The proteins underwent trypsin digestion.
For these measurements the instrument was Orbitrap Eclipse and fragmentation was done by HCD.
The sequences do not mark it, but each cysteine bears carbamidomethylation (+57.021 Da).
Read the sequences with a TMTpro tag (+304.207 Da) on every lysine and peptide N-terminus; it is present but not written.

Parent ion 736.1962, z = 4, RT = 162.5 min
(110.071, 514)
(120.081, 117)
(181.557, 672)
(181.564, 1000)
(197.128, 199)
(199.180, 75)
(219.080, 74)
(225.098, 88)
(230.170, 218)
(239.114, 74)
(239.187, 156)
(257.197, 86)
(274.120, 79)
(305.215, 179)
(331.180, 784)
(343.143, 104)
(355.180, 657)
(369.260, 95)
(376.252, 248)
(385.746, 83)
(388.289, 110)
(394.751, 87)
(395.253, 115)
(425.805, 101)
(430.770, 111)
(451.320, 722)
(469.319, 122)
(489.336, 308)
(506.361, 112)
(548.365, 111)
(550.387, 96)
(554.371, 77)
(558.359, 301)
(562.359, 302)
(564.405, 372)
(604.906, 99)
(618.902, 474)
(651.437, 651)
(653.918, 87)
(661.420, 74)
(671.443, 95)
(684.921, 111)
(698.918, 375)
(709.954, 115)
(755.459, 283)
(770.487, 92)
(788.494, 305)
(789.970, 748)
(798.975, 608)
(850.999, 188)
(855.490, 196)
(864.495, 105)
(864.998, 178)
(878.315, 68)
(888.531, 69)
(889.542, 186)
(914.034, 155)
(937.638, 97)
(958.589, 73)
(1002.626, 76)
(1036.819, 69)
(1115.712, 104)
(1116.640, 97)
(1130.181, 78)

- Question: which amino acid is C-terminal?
  K, that is, lysine.

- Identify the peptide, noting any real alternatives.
  KLSWICLSMVILTHSLK
Probability correct: 99%
Also possible: none in contention

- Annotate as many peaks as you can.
  Imm-H = 110.07; internal SM = 219.08; internal HS = 225.10; internal TH = 239.11; internal SW = 274.12; tag ion = 305.22; b1^2 = 369.26; y4-18^2 = 385.75; y4^2 = 394.75; b2^2 = 425.81; y1 = 451.32; b3^2 = 469.32; y7^2 = 558.36; b4^2 = 562.36; y2 = 564.41; b5^2 = 618.90; y3 = 651.44; b6^2 = 698.92; b7^2 = 755.46; y4-18 = 770.49; y4 = 788.49; b8-18^2 = 789.97; b8^2 = 798.98; b9-18^2 = 855.49; b9^2 = 864.50; b9^2 13C = 865.00; y5 = 889.54; b10^2 = 914.03; b3 = 937.64; y6 = 1002.63; y7 = 1115.71

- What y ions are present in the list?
  y1, y2, y3, y4, y5, y6 and y7.

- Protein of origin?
  Protein O-mannosyl-transferase TMTC3 (TMTC3, Q6ZXV5), residues 404 to 420.

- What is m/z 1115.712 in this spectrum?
  That's y7 at m/z 1115.712, in other words the last 7 residues (ILTHSLK), charge 1+.

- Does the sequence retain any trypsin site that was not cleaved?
  Count: 1. Location: after K1.